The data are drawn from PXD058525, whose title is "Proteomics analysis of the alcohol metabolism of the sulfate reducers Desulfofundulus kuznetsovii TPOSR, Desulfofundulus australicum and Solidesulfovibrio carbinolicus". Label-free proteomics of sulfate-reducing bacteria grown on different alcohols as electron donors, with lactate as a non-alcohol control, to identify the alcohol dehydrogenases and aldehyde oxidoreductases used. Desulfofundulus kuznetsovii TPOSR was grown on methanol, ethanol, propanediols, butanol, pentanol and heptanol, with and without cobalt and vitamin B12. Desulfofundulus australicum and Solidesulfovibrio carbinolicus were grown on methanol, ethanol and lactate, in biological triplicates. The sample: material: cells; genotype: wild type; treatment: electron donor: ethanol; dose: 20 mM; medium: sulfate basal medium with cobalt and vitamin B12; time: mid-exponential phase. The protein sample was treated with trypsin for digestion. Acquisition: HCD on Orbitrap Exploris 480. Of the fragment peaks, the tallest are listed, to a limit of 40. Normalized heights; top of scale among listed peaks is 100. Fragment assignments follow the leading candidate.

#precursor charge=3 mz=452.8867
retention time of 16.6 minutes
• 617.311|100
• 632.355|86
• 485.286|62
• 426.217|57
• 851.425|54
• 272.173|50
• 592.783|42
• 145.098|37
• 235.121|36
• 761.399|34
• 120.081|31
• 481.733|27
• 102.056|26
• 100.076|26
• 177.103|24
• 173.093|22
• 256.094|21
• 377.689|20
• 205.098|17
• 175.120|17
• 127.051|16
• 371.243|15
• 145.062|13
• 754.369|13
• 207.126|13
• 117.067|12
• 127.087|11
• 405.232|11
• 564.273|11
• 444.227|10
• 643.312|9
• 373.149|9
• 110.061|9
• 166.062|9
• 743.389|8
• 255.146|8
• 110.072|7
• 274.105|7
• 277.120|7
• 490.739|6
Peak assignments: y1 +R = 175.120 | y3 +MV = 405.232 | y5 +PD = 617.311 | y6 +H = 754.369 | y6^2 = 377.689 | y7 +P = 851.425 | y7^2 = 426.217 | y8^2 +E = 490.739 | y9^2 +F = 564.273 | y10^2 +G = 592.783 | y11^2 +T = 643.312 | b2 +AT = 173.093 | y8-18^2 = 481.733 | a2 = 145.098 | GF-28 internal = 177.103 | GF internal = 205.098 | PH-28 internal = 207.126 | PH internal = 235.121 | FE internal = 277.120 | immonium E = 102.056 | immonium H = 110.072 | immonium F = 120.081
Top hit: ATGFEPHPDMVR
Confidence: confident
Monoisotopic mass: 1355.6292 Da | Explained intensity: 59% | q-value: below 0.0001
Probably mixed in: GSEFNVPR [z=2] - b2 = 145.062 | y2 = 272.173 | b3 = 274.105 | y3 = 371.243 | y4 = 485.286 | y5 = 632.355 | y6 = 761.399